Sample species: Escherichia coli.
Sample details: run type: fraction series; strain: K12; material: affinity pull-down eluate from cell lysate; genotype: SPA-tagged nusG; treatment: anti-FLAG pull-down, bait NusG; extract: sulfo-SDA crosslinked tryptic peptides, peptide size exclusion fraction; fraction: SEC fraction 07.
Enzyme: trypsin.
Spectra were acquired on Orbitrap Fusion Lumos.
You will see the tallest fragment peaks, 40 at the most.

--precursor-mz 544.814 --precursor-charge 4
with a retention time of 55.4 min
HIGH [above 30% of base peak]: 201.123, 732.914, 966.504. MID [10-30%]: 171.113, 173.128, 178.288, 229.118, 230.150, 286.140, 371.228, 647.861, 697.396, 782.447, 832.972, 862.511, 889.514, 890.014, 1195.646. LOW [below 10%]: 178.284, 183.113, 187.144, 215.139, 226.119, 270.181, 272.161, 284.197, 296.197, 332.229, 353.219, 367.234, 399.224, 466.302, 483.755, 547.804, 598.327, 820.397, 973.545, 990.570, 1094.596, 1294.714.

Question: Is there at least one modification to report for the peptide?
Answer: No, none to report.

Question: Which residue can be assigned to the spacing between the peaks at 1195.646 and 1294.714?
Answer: The match is valine (V): gap 99.068, residue mass 99.068.

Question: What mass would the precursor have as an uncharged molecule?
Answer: 2175.227 Da = 4 × (m/z − 1.00728).

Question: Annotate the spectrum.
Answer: y3 +GKK (332.229) | y8 (966.504) | y8²⁺ (483.755) | y9 +K (1094.596) | y9²⁺ (547.804) | y10 +T (1195.646) | y10²⁺ (598.327) | y11 +V (1294.714) | y11²⁺ (647.861) | y12²⁺ +V (697.396) | y13²⁺ +A (732.914) | y14²⁺ +V (782.447) | y15²⁺ +T (832.972) | y16²⁺ +L (889.514) | b2 +DL (229.118) | b3 +G (286.140) | b4 +I (399.224) | a2 (201.123) | a4 (371.228) | internal LG (171.113) | internal LT-CO (187.144) | internal LT (215.139) | internal TK (230.150) | internal VAV (270.181) | internal TVA (272.161) | internal LGI (284.197) | y16²⁺ 13C (890.014)

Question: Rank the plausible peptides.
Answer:
#1 DLGILTVAVVTKPFNFEGKK [99%]

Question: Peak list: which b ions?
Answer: b2, b3 and b4.

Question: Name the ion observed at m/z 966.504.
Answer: m/z 966.504 = y8; the last 8 residues (PFNFEGKK), charge 1+.